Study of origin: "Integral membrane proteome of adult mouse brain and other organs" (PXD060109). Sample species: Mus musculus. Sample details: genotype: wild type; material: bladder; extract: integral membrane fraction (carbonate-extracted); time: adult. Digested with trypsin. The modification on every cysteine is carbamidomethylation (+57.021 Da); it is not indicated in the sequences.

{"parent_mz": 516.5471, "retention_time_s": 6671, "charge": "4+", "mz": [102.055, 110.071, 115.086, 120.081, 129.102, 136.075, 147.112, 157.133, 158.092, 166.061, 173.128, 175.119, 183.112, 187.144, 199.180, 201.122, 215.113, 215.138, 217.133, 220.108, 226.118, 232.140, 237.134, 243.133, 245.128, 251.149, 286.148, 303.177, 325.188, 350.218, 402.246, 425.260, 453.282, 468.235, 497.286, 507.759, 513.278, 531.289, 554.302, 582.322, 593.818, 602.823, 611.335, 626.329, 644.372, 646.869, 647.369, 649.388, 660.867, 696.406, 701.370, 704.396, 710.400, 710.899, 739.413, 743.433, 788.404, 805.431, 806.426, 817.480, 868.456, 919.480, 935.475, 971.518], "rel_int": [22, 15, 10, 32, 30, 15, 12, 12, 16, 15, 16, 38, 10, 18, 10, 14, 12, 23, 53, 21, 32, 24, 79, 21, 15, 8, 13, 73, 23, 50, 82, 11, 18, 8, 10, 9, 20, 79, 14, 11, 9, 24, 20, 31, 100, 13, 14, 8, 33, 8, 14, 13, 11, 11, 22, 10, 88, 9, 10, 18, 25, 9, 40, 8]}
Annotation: 175.119 -> y_1 | 232.140 -> y_2 | 303.177 -> y_3 | 402.246 -> y_4 | 531.289 -> y_5 | 644.372 -> y_6 | 743.433 -> y_7 | 237.134 -> b_2 | 350.218 -> b_3 | 497.286 -> b_4 | 626.329 -> b_5 | 739.413 -> b_6 | 868.456 -> b_7 | 611.335 -> b_10^2 | 660.867 -> b_11^2 | 710.400 -> b_12^2 | 158.092 -> y_1-NH3 | 215.113 -> y_2-NH3 | 286.148 -> y_3-NH3 | 513.278 -> y_5-H2O | 602.823 -> b_10-NH3^2 | 215.138 -> internal EI-CO | 226.118 -> internal PQ | 243.133 -> internal EI | 251.149 -> internal HL | 325.188 -> internal PQV | 453.282 -> internal KPQV | 102.055 -> Imm-E | 110.071 -> Imm-H | 120.081 -> Imm-F | 710.899 -> b_12^2 iso1
Match: VHLFEIEKPQVVLEVAGR (99%)
PTMs: none | Elemental formula: C95H155N25O26 | Calculated mass: 2062.1575 Da | Precursor mass error: +0.9 ppm | Source protein: Fer-1-like protein 4 (Fer1l4, A3KGK3) | Neutral mass: 2062.159 Da